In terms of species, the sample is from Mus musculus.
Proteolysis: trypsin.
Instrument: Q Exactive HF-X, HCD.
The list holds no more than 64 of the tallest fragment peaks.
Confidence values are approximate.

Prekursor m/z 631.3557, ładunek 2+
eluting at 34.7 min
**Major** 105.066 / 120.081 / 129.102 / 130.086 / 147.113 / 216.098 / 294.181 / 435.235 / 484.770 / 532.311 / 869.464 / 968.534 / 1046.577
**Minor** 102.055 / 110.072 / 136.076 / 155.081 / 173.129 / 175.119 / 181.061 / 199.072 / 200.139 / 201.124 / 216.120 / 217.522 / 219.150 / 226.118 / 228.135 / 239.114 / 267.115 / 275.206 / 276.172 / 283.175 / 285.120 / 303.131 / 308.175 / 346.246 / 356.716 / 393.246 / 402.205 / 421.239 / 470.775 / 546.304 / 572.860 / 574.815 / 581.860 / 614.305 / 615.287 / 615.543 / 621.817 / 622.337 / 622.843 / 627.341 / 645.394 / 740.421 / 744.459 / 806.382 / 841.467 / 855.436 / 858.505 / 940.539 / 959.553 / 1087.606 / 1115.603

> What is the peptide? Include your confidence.
1. IGHRYIEVFK (high, 99%)

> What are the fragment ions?
m/z 102.055: imm E
m/z 110.072: imm H
m/z 120.081: imm F
m/z 129.102: y1-H2O
m/z 130.086: y1-NH3
m/z 136.076: imm Y
m/z 147.113: y1
m/z 276.172: y2-H2O
m/z 294.181: y2
m/z 308.175: b3
m/z 393.246: y3
m/z 435.235: b7^2
m/z 484.770: b8^2
m/z 546.304: y8^2
m/z 574.815: y9^2
m/z 622.843: prec-NH3^2
m/z 627.341: b5
m/z 740.421: b6
m/z 841.467: a7
m/z 869.464: b7
m/z 940.539: a8
m/z 968.534: b8
m/z 1087.606: a9
m/z 1115.603: b9

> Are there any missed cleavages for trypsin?
Yes: after R4 (1 in all).

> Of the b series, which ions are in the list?
b3, b5, b6, b7, b8 and b9.

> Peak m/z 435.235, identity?
The peak at m/z 435.235 is b7^2: the first 7 residues (IGHRYIE), charge 2+.

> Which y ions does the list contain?
y1, y2, y3, y8 and y9.